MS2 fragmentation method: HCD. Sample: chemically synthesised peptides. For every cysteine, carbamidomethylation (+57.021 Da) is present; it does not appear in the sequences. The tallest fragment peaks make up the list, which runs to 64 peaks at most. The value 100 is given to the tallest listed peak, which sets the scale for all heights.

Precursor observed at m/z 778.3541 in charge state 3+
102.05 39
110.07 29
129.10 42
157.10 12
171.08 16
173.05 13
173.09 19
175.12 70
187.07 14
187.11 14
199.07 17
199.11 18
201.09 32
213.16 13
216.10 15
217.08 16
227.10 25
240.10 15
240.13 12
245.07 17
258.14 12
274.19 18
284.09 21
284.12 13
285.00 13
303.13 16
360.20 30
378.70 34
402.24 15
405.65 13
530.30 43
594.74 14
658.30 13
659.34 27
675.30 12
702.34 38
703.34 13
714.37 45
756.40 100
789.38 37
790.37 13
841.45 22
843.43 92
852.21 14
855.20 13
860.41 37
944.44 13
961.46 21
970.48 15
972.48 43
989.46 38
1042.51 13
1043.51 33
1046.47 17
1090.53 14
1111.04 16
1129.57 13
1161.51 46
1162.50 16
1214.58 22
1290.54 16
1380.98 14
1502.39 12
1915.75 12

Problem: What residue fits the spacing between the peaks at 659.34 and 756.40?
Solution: It works out to 97.06, which fits proline (P) (residue mass 97.05).

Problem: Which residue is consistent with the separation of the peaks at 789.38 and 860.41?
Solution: Taking the difference yields 71.03, in agreement with alanine (A), residue mass 71.04.

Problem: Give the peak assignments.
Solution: 102.05 = imm. E; 173.05 = int GD; 173.09 = int AE-28; 175.12 = y1; 187.07 = int EG; 199.07 = int ES-18; 201.09 = int AE; 217.08 = int ES; 227.10 = int PE; 274.19 = y2; 378.70 = y6^2; 402.24 = y3; 530.30 = y4; 659.34 = y5; 702.34 = b6; 756.40 = y6; 789.38 = b7; 843.43 = y7; 860.41 = b8; 961.46 = a9; 972.48 = y8; 989.46 = b9; 1043.51 = y9; 1046.47 = b10; 1161.51 = b11; 1290.54 = b12

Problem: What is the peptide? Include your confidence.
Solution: TLRESDSAEGDEAESPEQQVR, 0.99

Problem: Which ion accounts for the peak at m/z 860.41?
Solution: m/z 860.41 is b8: the first 8 residues (TLRESDSA), charge 1+.